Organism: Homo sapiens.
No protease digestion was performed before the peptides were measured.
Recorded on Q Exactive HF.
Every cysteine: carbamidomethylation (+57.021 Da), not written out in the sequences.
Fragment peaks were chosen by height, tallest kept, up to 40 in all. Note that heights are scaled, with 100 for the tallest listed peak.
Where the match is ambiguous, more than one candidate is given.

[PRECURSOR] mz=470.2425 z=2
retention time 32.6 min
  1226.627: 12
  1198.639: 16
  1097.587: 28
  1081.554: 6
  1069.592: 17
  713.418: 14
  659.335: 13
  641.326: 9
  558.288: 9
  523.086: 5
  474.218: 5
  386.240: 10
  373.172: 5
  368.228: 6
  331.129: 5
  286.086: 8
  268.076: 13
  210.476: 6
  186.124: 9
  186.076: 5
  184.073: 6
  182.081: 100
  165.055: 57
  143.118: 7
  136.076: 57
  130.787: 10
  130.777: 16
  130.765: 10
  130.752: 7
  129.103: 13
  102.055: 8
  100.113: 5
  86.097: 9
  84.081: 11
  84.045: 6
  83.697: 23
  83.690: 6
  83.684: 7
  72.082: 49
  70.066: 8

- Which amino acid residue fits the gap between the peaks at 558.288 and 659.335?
  Spacing 101.047 -> threonine (T), residue mass 101.048.

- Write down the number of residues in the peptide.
  Peptide length = 9 residues.

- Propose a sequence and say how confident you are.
  - GKVTGDTVY - 0.99

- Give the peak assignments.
  * 182.081 = y1
* 186.124 = b2
* 386.240 = b4
* 558.288 = b6
* 659.335 = b7
* 368.228 = b4-H2O
* 641.326 = b7-H2O
* 373.172 = internal-VTGD
* 72.082 = immonium V
* 84.081 = immonium K-NH3
* 136.076 = immonium Y

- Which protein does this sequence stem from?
  Spliceosome-associated protein CWC27 homolog (CWC27, Q6UX04), residues 131 to 139.

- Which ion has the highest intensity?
  m/z 182.081: y1, the last residue (Y), charge 1+.

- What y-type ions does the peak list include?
  y1.

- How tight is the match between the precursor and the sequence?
  Error -0.5 ppm vs. calculated m/z 470.2427.